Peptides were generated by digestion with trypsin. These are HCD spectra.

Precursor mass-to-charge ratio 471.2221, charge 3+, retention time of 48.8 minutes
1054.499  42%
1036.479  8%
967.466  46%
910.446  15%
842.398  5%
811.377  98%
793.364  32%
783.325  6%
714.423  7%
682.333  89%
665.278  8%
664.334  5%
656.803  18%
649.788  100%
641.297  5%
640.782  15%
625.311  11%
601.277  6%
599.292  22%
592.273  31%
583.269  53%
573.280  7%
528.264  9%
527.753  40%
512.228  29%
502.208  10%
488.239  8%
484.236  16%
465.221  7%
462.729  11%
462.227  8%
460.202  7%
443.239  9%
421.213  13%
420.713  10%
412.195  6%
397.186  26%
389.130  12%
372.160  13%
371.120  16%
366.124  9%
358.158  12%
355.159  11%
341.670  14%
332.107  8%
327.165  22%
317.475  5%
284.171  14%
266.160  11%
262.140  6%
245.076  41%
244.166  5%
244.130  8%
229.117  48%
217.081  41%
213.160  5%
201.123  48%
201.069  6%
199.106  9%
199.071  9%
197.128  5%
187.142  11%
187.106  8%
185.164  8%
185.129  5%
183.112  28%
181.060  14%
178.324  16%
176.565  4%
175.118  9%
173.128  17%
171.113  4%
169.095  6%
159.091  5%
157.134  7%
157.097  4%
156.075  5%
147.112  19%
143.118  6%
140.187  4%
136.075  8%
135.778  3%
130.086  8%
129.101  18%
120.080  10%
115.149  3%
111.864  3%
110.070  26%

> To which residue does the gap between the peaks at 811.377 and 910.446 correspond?
The difference is 99.069, which corresponds to valine (V), residue mass 99.068.

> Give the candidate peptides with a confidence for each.
1. LDESGVEGLC[Nethylmaleimide]HK | very strong

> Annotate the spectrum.
- immonium H, 110.070
- y1-H2O, 129.101
- y1-NH3, 130.086
- internal-GL-CO, 143.118
- y1, 147.112
- internal-GV, 157.097
- internal-GL, 171.113
- internal-ES-H2O, 199.071
- a2, 201.123
- internal-ES, 217.081
- b2, 229.117
- internal-SGV, 244.130
- internal-DE, 245.076
- y2-H2O, 266.160
- y2, 284.171
- internal-DES, 332.107
- y5 2+, 341.670
- b3, 358.158
- internal-C[Nethylmaleimide]H, 366.124
- internal-DESG, 389.130
- y6-H2O 2+, 397.186
- parent-H2O 3+, 465.221
- y8 2+, 484.236
- b5, 502.208
- y3, 512.228
- y9 2+, 527.753
- b6-H2O, 583.269
- y10 2+, 592.273
- b6, 601.277
- y4, 625.311
- y11-H2O 2+, 640.782
- y11 2+, 649.788
- y5, 682.333
- y6-H2O, 793.364
- y6, 811.377
- y7, 910.446
- y8, 967.466
- y9-H2O, 1036.479
- y9, 1054.499